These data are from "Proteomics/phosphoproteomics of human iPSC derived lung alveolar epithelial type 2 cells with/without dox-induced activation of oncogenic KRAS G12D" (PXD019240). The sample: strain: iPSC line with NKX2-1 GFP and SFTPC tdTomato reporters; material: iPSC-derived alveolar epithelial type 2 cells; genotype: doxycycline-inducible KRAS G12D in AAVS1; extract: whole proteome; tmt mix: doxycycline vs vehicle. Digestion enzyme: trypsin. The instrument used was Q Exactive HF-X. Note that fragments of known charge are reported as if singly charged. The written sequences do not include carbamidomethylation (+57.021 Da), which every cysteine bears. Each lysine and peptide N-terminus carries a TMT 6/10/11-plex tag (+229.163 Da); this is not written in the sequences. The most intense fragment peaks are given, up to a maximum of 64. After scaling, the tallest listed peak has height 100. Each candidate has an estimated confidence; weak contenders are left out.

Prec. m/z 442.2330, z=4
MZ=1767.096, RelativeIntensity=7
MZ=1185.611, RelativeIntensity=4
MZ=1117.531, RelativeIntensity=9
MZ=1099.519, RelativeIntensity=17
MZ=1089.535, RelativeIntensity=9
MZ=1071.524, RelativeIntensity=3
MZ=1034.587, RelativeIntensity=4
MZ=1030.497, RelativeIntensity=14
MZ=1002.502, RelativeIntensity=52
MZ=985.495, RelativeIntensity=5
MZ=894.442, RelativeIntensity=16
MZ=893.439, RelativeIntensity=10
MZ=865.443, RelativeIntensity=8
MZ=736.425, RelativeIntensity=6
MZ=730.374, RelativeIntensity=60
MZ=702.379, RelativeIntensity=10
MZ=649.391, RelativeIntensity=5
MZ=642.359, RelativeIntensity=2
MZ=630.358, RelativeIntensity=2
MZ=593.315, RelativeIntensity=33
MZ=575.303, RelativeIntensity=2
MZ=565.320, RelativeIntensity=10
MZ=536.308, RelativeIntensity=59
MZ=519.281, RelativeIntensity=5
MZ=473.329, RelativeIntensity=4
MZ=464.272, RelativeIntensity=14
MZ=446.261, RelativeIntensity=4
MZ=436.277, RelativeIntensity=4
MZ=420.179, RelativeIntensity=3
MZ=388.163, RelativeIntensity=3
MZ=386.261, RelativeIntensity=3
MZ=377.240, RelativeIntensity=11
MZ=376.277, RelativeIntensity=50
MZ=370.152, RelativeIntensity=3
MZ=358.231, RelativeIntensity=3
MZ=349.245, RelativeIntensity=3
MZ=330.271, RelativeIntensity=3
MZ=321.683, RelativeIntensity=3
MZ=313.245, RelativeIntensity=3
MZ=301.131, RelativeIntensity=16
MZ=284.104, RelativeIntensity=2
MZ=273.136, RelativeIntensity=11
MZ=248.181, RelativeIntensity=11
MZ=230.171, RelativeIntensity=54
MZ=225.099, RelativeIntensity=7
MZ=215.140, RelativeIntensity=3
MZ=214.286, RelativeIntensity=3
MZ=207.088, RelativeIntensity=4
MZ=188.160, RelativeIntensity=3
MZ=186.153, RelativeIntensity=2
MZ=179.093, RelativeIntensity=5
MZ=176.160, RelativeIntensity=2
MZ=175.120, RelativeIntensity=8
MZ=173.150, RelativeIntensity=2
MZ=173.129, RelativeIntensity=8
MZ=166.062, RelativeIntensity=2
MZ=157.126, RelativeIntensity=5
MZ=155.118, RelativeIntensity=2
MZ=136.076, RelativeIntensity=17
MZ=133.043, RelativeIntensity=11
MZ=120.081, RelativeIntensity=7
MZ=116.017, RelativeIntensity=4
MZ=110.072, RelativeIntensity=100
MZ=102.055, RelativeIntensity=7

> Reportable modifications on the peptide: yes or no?
Modifications to report: none.

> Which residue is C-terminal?
Lysine (K)

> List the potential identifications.
FSEHYHSLCK - almost certain, 99%

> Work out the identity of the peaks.
110.072 imm H, 730.374 b4+, 536.308 y2+, 230.171 intact tag, 1002.502 a6+, 376.277 y1+, 593.315 b3+, 1099.519 b7-H2O+, 136.076 imm Y, 301.131 int HY, 464.272 b2+, 1030.497 b6+, 377.240 b1+, 273.136 int HY-CO, 133.043 imm C(cam), 702.379 a4+, 893.439 b5+, 565.320 a3+, 1117.531 b7+, 1089.535 a7+, 865.443 a5+, 102.055 imm E, 225.099 int HS, 120.081 imm F, 736.425 y4+, 519.281 y2-NH3+, 649.391 y3+, 207.088 int HS-H2O, 446.261 b2-H2O+, 436.277 a2+, 349.245 a1+, 388.163 int YHS, 370.152 int YHS-H2O, 575.303 b3-H2O+

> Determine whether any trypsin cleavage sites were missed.
No.

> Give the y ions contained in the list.
y1, y2, y3 and y4.

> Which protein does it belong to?
DNA mismatch repair protein Msh3 (MSH3, P20585), residues 814 to 823.